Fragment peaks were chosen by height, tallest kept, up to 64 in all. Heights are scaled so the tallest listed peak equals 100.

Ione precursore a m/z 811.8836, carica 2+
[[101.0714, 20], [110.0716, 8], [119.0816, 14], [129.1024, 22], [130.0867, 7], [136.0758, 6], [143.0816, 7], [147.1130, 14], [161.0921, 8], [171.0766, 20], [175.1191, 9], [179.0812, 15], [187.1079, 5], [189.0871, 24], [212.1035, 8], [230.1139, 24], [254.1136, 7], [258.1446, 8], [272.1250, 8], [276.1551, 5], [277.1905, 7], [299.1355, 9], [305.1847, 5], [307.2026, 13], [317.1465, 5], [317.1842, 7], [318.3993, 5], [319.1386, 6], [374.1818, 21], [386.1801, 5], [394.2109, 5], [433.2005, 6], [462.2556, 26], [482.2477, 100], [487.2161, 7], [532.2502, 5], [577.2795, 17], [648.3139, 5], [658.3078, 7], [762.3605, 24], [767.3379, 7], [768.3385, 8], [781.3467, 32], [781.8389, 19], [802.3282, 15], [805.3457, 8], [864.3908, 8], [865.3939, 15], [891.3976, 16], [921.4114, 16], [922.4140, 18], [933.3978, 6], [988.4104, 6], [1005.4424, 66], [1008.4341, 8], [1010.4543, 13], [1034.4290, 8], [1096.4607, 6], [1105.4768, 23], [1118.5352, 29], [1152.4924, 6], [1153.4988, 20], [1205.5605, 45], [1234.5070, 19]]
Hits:
1) TSTQSINENADSVEK (0.99)
Mods: none
Formula: C64H107N19O30
Theoretical neutral mass: 1621.7431 Da
Matched intensity: 42%
Backbone bonds with an ion: 11 of 14
From protein: Karst, isoform E (kst, A8JNJ6)
Location: 988-1002
Taxon: Drosophila melanogaster
Neutral mass: 1621.753 Da
Residues whose order the peaks leave open: T1-S2, T3-Q4, S12-V13
Explained peaks:
Q immonium 101.0714
y1-H2O 129.1024
y1-NH3 130.0867
y1 147.1130
a2 161.0921
b2-H2O 171.0766
b2 189.0871
y2-H2O 258.1446
b3-H2O 272.1250
y2 276.1551
STQ-H2O internal 299.1355
STQ internal 317.1465
y4 462.2556
b5-H2O 487.2161
y5 577.2795
y6 648.3139
y12-H2O++ 658.3078
y7 762.3605
y8 891.3976
y9-NH3 988.4104
y9 1005.4424
y10 1118.5352
y11 1205.5605

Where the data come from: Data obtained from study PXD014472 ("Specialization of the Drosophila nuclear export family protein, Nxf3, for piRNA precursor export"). Organism(s): Drosophila melanogaster. Sample details: strain: w1118; material: ovary; genotype: wild type (control); time: 3-5 days old; treatment: Nxf3 immunoprecipitation; extract: anti-Nxf3 immunoprecipitate, on-bead trypsin digest. The peptides come from proteins digested with trypsin. These are HCD spectra acquired on Q Exactive HF.